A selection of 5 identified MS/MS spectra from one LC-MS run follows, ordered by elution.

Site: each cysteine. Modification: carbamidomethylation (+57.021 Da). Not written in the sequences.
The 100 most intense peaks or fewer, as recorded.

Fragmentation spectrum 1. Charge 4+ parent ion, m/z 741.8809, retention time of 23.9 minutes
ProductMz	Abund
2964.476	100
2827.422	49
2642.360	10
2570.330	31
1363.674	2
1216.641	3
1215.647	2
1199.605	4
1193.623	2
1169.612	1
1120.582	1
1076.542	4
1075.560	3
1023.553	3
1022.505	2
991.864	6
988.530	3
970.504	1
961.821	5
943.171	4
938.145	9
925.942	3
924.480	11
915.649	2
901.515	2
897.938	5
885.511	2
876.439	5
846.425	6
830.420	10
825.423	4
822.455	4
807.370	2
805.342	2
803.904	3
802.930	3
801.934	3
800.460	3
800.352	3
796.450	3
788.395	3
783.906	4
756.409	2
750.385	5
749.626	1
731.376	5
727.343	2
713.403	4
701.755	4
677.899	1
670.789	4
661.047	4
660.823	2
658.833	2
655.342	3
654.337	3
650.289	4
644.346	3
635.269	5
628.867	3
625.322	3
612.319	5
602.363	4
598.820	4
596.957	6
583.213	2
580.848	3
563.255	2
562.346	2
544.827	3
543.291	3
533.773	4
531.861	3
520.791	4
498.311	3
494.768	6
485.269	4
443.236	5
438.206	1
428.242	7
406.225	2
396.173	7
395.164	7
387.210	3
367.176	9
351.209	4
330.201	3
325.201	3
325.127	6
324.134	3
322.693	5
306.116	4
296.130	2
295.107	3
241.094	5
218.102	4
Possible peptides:
#1 HGEAPAPRPAPPQGGGGGSAGGLSQEELRAR	0.90
Chemical formula: C123H198N44O42
Monoisotopic mass: 2963.4710 Da
Precursor mass error: +7.9 ppm
Protein match: Translation initiation factor IF-2 (infB, Q9AC25)
Measured neutral mass: 2963.494 Da
Identified fragments: a3 296.13, b3-H2O 306.12, y5^2+ 322.69, b3 324.13, internal-APR 325.20, y6^2+ 387.21, b4 395.16, y8^2+ 494.77, y4-NH3 498.31, b6 563.26, y6-NH3 756.41, y8-H2O 970.50, y8 988.53, y11 1215.65, y11 13C 1216.64, b14 1363.67, y27 2570.33, y30 2827.42, parent 2964.48

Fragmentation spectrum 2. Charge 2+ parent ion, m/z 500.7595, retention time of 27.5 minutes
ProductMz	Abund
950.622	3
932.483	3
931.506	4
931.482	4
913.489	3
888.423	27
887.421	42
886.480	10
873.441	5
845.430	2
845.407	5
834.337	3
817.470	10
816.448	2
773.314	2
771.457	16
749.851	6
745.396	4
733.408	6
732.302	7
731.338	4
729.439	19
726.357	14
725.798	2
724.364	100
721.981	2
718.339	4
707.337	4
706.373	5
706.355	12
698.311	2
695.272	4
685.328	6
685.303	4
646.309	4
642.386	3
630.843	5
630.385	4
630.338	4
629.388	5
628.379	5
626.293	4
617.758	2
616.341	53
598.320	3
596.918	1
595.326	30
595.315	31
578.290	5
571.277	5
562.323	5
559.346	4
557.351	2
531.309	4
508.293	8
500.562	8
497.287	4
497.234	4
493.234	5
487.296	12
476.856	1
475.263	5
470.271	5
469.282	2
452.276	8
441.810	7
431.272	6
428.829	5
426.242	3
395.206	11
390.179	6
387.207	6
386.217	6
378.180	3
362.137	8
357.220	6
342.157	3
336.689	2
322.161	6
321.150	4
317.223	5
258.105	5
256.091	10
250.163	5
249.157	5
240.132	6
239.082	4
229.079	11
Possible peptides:
#1 LYESLGYR	0.99
Chemical formula: C46H69N11O14
Monoisotopic mass: 999.5025 Da
Precursor mass error: +1.9 ppm
Protein match: Acetyltransferase (CCNA_02731, A0A0H3CCY3)
Measured neutral mass: 999.504 Da
Identified fragments: a2 249.16, y2-NH3 321.15, y3-NH3 378.18, y3 395.21, b4 493.23, y4 508.29, y5-NH3 578.29, y5 595.32, y6-H2O 706.36, y6-NH3 707.34, y6 724.36, y7 887.42, y7 13C 888.42

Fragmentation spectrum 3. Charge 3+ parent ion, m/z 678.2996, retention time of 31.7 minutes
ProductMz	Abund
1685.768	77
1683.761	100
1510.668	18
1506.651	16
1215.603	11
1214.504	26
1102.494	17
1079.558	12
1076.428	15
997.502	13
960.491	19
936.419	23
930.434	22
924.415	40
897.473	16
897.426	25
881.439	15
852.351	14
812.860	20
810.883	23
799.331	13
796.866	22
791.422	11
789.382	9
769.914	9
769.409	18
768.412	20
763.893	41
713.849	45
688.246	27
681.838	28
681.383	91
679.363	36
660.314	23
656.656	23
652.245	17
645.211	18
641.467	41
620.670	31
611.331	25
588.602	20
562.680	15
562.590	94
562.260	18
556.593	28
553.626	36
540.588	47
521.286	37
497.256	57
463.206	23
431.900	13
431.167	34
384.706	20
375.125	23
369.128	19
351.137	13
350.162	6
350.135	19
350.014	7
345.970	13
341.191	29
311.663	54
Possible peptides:
#1 YGEPCPDAM(+15.99)VESALNHAR	0.90
Chemical formula: C84H129N25O30S2
Monoisotopic mass: 2031.8779 Da
Precursor mass error: -0.4 ppm
Protein match: 4-hydroxy-3-methylbut-2-en-1-yl diphosphate synthase (flavodoxin) (ispG, Q9A9W0)
Measured neutral mass: 2031.877 Da
Identified fragments: y6^2+ 341.19, b3 350.14, y7^2+ 384.71, y4 497.26, y6 681.38, y13-CH4SO^2+ 681.84, internal-PCPDAM(+15.99) 688.25, y13^2+ 713.85, y7 768.41, y7 13C 769.41, y10-CH4SO 1079.56, y15 1683.76

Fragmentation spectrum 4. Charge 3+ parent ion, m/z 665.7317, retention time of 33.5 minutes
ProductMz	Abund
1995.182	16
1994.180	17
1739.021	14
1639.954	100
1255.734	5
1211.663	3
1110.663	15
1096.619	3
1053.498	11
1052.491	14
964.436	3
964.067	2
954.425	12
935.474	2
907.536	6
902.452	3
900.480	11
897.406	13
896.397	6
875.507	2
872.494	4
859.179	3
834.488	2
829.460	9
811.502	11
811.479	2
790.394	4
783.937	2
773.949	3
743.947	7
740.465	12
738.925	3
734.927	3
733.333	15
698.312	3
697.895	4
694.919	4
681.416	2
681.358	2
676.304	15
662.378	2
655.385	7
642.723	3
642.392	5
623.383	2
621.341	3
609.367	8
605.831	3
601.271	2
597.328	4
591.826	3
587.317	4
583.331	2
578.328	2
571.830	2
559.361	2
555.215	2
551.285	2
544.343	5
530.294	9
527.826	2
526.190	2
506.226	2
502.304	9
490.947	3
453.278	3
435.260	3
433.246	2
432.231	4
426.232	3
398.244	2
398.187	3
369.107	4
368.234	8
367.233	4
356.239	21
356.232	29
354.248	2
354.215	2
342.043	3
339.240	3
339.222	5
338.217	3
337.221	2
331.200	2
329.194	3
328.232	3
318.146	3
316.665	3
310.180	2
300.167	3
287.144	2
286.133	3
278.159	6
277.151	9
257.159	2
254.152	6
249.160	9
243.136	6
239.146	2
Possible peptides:
#1 AGKVPGVLYGGGKAPVNIAVK	0.90
Chemical formula: C92H155N25O24
Monoisotopic mass: 1994.1677 Da
Precursor mass error: +2.8 ppm
Protein match: Large ribosomal subunit protein bL25 (rplY, B8GZU9)
Measured neutral mass: 1994.173 Da
Identified fragments: b3-H2O 239.15, b3 257.16, internal-GGGK 300.17, a4 328.23, b4-H2O 338.22, internal-GKAP 354.22, b4 356.23, internal-PGVL 367.23, b5 453.28, internal-PGVLY 530.29, y5 544.34, internal-PGVLYG 587.32, b7 609.37, y15-NH3^2+ 734.93, y7 740.47, y8 811.50, b19^2+ 875.51, y12 1110.66, b14 1255.73, y17 1639.95, y18 1739.02, parent 1995.18
Probably co-isolated: YLVGYGLDDEGK/2 at m/z 664.82, with b4 433.25, y7 733.33, y8 896.40, y10 1052.49

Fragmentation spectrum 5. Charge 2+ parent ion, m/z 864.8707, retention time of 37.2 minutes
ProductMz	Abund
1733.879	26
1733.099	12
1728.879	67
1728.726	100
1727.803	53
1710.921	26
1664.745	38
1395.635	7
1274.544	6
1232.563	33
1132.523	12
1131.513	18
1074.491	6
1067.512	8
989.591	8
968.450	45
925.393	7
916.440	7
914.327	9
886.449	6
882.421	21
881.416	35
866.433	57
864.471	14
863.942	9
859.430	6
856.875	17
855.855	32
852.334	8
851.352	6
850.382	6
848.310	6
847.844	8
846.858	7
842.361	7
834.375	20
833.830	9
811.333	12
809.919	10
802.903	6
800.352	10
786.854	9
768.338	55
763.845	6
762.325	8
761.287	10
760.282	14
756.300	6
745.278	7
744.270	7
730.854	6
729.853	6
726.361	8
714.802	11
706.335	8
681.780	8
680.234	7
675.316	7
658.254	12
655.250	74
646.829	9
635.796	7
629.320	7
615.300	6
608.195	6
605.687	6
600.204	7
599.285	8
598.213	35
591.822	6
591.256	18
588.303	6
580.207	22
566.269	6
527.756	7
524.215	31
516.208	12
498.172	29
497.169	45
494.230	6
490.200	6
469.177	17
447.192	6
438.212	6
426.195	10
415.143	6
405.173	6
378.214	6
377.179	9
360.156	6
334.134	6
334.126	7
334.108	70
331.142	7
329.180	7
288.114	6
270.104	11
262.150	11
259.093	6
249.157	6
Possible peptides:
#1 M(+15.99)GEYTYSLLMM(+15.99)DSR	0.98
Chemical formula: C72H113N17O26S3
Monoisotopic mass: 1727.7205 Da
Precursor mass error: +3.7 ppm
Protein match: Uncharacterized protein (CCNA_01480, A0A0H3C815)
Measured neutral mass: 1727.727 Da
Identified fragments: y2 262.15, b3 334.11, y3-NH3 360.16, y3 377.18, a4 469.18, b4 497.17, b4 13C 498.17, y4 524.22, y9^2+ 566.27, b5-H2O 580.21, y5-CH4SO 591.26, b5 598.21, y5 655.25, y6 768.34, b7 848.31, parent-H2O^2+ 855.86, y7 881.42, y7 13C 882.42, y8 968.45, y9-CH4SO 1067.51, b9 1074.49, y9 1131.51, y9 13C 1132.52, y10 1232.56, y11 1395.64, parent 1728.73

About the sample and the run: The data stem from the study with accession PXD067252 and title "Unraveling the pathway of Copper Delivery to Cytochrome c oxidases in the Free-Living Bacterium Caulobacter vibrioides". The sample derives from Caulobacter vibrioides NA1000. Sample details: strain: NA1000; material: whole cells. Proteins were cut into peptides with trypsin. The data come from timsTOF Pro.